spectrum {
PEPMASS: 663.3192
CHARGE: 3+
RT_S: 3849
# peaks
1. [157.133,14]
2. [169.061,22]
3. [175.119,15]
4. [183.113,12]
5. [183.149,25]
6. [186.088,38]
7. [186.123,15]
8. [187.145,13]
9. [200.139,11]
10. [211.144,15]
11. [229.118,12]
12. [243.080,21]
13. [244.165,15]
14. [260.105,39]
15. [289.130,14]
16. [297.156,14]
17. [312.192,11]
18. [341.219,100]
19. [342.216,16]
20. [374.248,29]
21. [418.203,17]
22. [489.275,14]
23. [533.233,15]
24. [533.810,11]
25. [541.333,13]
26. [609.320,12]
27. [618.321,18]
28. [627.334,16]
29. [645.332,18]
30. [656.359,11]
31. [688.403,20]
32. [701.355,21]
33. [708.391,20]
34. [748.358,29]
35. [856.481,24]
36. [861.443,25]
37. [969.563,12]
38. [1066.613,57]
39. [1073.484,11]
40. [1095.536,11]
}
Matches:
- KALLDFYEDQM[Oxidation]EDARK (prob. 90%)
Mods: oxidation on M11
Elemental formula: C86H134N22O30S
Monoisotopic mass: 1986.9357 Da
Precursor error: +0.0 ppm
Intensity explained: 19%
Bonds covered: 7 of 15
From protein: Isocitrate dehydrogenase [NADP] (icdA, Q1LGX5)
Peak annotations: 374.248 -> y3, 701.355 -> y6-CH4SO, 688.403 -> b6, 618.321 -> y5, 489.275 -> y4, 541.333 -> b5, 183.113 -> b2-NH3, 1073.484 -> y9-CH4SO, 200.139 -> b2, 1095.536 -> b9
Probable second peptide in the scan: MQPLTVESVPPK, charge 2, m/z 663.36; its peaks: 244.165 -> y2, 260.105 -> b2, 341.219 -> y3, 656.359 -> y6, 856.481 -> y8, 969.563 -> y9, 1066.613 -> y10

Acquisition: The sample derives from Cupriavidus metallidurans CH34. Proteins were proteolysed with trypsin. The instrument was Orbitrap Exploris 480, and the fragmentation method was HCD.